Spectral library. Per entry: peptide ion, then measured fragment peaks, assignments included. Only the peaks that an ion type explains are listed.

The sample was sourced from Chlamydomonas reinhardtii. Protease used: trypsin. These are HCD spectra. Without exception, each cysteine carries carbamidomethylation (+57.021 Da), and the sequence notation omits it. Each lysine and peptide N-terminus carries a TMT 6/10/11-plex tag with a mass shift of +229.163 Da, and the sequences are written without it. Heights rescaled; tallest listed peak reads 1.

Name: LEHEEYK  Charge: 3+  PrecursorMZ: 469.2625
1) 110.071 <0.88> (immonium H)
2) 136.075 <0.17> (immonium Y)
3) 230.169 <0.40> (cleaved tag)
4) 231.097 <0.03> (int. EE-CO)
5) 241.081 <0.04> (int. EE-H2O)
6) 249.098 <0.02> (int. EH-H2O)
7) 259.091 <0.02> (int. EE)
8) 267.107 <0.04> (int. EH)
9) 296.175 <0.02> (b(3)-H2O^2+)
10) 305.180 <0.28> (b(3)^2+)
11) 315.258 <0.07> (a(1))
12) 343.253 <0.16> (b(1))
13) 369.701 <0.18> (b(4)^2+)
14) 376.274 <0.59> (y(1))
15) 425.217 <0.02> (b(5)-H2O^2+)
16) 434.223 <0.07> (b(5)^2+)
17) 444.300 <0.21> (a(2))
18) 463.257 <0.02> (prec-H2O^3+)
19) 472.295 <1.00> (b(2))
20) 539.337 <0.39> (y(2))
21) 581.359 <0.12> (a(3))
22) 609.354 <0.20> (b(3))
23) 650.369 <0.09> (y(3)-H2O)
24) 668.379 <0.20> (y(3))
25) 738.397 <0.02> (b(4))
26) 779.413 <0.04> (y(4)-H2O)
27) 797.421 <0.10> (y(4))
Certainty: confident, 99%